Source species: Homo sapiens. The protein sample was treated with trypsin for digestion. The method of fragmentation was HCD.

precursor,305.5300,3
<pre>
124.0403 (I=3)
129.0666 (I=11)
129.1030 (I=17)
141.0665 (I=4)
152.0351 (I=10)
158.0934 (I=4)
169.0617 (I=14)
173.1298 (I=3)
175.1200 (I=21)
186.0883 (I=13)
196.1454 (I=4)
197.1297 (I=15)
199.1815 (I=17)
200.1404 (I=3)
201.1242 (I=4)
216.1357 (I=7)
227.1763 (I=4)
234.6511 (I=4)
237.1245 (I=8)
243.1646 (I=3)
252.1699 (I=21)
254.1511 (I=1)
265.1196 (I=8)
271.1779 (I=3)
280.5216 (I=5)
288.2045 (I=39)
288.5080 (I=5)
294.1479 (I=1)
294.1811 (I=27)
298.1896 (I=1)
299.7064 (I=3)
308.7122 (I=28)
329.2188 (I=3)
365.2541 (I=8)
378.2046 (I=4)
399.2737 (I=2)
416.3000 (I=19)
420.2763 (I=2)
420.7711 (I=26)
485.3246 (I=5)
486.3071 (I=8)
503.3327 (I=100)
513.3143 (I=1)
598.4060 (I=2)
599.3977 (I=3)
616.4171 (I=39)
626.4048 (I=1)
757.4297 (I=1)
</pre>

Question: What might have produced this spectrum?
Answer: GQILSKLR
P(correct): 90%

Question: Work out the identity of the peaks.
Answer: 158.09 (a2) | 169.06 (b2-NH3) | 173.13 (int(LS-CO)) | 175.12 (y1) | 186.09 (b2) | 199.18 (int(IL-CO)) | 200.14 (y3-NH3++) | 201.12 (int(LS)) | 216.14 (int(SK)) | 227.18 (int(IL)) | 243.16 (y4-H2O++) | 252.17 (y4++) | 271.18 (a3) | 288.20 (y2) | 299.71 (y5-H2O++) | 308.71 (y5++) | 329.22 (int(LSK)) | 365.25 (y6++) | 399.27 (y3-NH3) | 416.30 (y3) | 420.28 (y7-H2O++) | 420.77 (y7-NH3++) | 485.32 (y4-H2O) | 486.31 (y4-NH3) | 503.33 (y4) | 598.41 (y5-H2O) | 616.42 (y5)

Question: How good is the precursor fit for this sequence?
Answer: From the calculated m/z, 305.5309, an error of -3.0 ppm follows.

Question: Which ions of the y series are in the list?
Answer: y1, y2, y3, y4, y5 and y6.

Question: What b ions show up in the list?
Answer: b2.